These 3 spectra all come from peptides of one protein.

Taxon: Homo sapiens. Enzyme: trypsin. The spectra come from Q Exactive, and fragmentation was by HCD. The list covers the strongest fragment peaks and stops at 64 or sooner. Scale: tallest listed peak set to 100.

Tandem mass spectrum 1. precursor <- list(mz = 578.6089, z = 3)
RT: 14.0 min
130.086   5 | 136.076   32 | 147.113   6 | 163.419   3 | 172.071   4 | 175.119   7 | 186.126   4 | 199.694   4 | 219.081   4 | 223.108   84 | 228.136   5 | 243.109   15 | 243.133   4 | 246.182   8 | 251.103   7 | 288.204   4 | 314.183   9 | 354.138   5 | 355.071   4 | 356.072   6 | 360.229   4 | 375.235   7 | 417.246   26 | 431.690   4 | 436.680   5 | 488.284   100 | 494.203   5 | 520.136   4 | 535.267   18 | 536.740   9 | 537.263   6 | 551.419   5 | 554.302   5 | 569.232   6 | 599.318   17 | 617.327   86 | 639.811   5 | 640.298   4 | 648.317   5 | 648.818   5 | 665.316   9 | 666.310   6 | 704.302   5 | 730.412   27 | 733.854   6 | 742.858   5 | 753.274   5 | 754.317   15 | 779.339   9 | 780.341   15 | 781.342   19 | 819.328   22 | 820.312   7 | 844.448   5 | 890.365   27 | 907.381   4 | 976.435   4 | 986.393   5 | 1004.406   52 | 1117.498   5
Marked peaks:
147.11: y1 +K
246.18: y2 +V
360.23: y3 +N
417.25: y4 +G
488.28: y5 +A
617.33: y6 +E
730.41: y7 +L
844.45: y8 +N
648.32: y13++
251.10: b2 +SY
704.30: b7
819.33: b8 +D
890.37: b9 +A
1004.41: b10 +N
1117.50: b11 +L
130.09: y1-NH3
599.32: y6-H2O
639.81: y13-NH3++
733.85: y15-NH3++
436.68: b9-H2O++
986.39: b10-H2O
223.11: a2
172.07: int GN
228.14: int NL
243.11: int AGN
243.13: int LE
136.08: imm. Y
648.82: y13++ 13C
Leading candidate: SYTSHGADANLEAGNVK
Estimated probability: 0.99

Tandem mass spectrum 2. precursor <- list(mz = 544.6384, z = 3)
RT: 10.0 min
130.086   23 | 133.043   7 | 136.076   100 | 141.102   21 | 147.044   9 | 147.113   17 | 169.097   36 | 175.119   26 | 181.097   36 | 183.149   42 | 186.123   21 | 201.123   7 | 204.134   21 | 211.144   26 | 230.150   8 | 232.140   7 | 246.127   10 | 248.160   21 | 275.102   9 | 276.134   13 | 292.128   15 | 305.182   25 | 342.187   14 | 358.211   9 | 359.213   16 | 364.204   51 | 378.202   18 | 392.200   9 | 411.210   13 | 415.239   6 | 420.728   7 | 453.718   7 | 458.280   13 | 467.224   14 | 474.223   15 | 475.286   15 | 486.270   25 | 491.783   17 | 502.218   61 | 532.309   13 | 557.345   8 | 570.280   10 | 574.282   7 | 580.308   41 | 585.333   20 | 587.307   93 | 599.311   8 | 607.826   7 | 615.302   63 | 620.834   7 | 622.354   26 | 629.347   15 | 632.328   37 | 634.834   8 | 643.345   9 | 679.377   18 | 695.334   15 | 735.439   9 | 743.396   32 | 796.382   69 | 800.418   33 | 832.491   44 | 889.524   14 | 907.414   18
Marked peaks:
147.11: y1 +K
248.16: y2 +T
475.29: y5 +GAV
622.35: y6 +F
735.44: y7 +L
832.49: y8 +P
342.19: b3 +RGQ
502.22: b4 +C[+57.0215]
615.30: b5 +I
800.42: b6 +K[+57.0215]
607.83: b10++
643.35: b11++ +A
743.40: b13++ +VT
130.09: y1-NH3
230.15: y2-H2O
201.12: y4-NH3++
359.21: y7-H2O++
392.20: b6-NH3++
599.31: b10-NH3++
634.83: b11-NH3++
474.22: a4
587.31: a5
276.13: int FGA
358.21: int PLF
486.27: int PLFGA
133.04: imm. C(cam)
Leading candidate: RGQC[+57.0215]IK[+57.0215]PLFGAVTK
Estimated probability: 0.90

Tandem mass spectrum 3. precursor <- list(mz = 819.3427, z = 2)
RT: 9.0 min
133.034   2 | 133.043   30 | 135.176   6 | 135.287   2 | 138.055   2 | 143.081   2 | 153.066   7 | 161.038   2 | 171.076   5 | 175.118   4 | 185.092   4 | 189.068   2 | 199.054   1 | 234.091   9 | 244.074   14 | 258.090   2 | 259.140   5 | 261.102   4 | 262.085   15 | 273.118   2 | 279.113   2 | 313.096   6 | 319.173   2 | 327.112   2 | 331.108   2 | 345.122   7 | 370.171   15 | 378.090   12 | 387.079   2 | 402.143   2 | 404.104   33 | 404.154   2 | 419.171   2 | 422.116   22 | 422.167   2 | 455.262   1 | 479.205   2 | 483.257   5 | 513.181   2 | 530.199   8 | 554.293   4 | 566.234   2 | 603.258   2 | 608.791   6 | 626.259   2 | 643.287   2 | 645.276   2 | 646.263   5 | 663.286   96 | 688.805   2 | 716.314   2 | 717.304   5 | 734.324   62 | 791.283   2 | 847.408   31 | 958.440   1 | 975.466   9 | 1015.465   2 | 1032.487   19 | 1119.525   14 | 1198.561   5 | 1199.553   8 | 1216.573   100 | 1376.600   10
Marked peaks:
175.12: y1 +R
319.17: y3 +GS
479.21: y4 +C[+57.0215]
566.23: y5 +S
663.29: y6 +P
734.32: y7 +A
847.41: y8 +I
975.47: y9 +Q
1032.49: y10 +G
1119.53: y11 +S
1216.57: y12 +P
608.79: y12++
1376.60: y13 +C[+57.0215]
688.81: y13++
262.09: b2 +C[+57.0215]T
422.12: b3 +C[+57.0215]
791.28: b7
645.28: y6-H2O
646.26: y6-NH3
716.31: y7-H2O
717.30: y7-NH3
958.44: y9-NH3
1015.47: y10-NH3
1198.56: y12-H2O
1199.55: y12-NH3
244.07: b2-H2O
404.10: b3-H2O
133.04: a1
234.09: a2
185.09: int PS
258.09: int C[+57.0215]P
273.12: int SGQ
327.11: int C[+57.0215]PS-H2O
345.12: int C[+57.0215]PS
370.17: int PSGQ
402.14: int C[+57.0215]PSG
483.26: int PSGQI
554.29: int PSGQIA
Leading candidate: C[+57.0215]TC[+57.0215]PSGQIAPSC[+57.0215]GSR
Estimated probability: 0.99

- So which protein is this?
  Fibrillin-1 (FBN1, P35555).